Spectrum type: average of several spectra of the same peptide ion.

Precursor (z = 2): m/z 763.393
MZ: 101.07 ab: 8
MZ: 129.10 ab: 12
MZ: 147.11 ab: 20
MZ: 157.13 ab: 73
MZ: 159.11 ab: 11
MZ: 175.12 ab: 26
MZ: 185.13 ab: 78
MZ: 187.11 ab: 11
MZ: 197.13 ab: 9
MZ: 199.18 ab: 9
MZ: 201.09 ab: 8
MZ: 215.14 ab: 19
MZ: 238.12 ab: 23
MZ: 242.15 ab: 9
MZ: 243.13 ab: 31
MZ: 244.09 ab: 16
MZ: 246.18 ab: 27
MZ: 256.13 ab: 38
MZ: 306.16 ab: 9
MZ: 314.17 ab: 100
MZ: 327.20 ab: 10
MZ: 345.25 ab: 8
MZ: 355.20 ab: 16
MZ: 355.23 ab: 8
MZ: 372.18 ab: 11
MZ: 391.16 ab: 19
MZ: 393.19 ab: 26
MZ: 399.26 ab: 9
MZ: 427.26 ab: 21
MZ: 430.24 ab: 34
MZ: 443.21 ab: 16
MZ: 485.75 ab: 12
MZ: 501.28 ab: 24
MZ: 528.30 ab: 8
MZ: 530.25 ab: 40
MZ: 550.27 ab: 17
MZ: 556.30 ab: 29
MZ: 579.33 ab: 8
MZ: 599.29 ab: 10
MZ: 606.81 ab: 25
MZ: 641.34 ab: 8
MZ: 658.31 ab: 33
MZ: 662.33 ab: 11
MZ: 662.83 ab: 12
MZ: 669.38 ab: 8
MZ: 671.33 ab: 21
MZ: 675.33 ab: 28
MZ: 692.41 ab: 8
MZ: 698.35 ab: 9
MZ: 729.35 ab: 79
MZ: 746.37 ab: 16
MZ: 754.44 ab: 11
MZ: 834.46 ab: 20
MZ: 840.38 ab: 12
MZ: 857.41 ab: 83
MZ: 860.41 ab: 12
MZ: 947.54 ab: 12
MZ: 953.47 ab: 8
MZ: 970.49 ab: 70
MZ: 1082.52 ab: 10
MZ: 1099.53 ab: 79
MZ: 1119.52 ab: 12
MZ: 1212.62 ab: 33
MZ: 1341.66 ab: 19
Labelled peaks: y_1+ +R (175.12) | y_2+ +M (306.16) | y_3+ +S (393.19) | y_4+ +H (530.25) | y_5+ +Q (658.31) | y_6+ +A (729.35) | y_7+ +Q (857.41) | y_8+ +L (970.49) | y_8++ (485.75) | y_9+ +E (1099.53) | y_9++ (550.27) | y_10+ +I (1212.62) | y_10++ (606.81) | y_11+ +E (1341.66) | y_11++ (671.33) | b_2+ +AL (185.13) | b_3+ +E (314.17) | b_4+ +I (427.26) | b_5+ +E (556.30) | b_6+ +L (669.38) | y_7-NH3+ (840.38) | y_8-NH3+ (953.47) | y_11-H2O++ (662.33) | a_2+ (157.13) | a_4+ (399.26) | a_5+ (528.30) | int(LE-CO) (215.14) | int(LQ) (242.15) | int(LE) (243.13) | int(EIE) (372.18) | immonium Q (101.07) | y_11-H2O++ 13C (662.83)
Candidates:
  ALEIELQAQHSMR (prob. 99%)
Modified residues: none
Chemical formula: C64H108N20O21S
Calculated monoisotopic mass: 1524.7719 Da
Share of listed intensity explained: 68%
Bond coverage: 11 of 12

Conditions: Taxonomy: Homo sapiens. Spectra were acquired by HCD fragmentation.